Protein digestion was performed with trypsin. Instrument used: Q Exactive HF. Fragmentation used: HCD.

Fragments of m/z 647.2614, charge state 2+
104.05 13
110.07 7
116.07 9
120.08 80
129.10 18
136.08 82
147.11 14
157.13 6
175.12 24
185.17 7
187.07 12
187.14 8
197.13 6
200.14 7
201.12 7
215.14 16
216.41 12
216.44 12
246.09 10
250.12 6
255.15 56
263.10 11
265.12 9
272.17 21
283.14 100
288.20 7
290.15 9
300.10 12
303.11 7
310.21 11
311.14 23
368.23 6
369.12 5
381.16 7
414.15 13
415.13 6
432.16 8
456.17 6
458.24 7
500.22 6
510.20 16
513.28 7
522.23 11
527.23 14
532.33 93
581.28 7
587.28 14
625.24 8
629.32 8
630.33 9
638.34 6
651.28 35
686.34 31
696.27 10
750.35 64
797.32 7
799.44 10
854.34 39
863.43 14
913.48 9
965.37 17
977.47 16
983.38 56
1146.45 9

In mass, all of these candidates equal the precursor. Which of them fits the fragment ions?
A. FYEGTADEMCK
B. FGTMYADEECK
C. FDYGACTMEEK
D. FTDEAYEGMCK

(A)
Looking at matched b and y ions, we get 11 for A, 3 for B, 3 for C and 4 for D.

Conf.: near certain, 99%
Ions assigned: 283.14 a2, 136.08 Y immonium, 120.08 F immonium, 983.38 y9, 854.34 y8, 651.28 b6-H2O, 311.14 b2, 129.10 y1-H2O, 965.37 y9-H2O, 510.20 y4, 147.11 y1, 104.05 M immonium, 187.07 internal EG, 696.27 y6, 1146.45 y10, 625.24 y5, 381.16 y3, 797.32 y7, 250.12 y2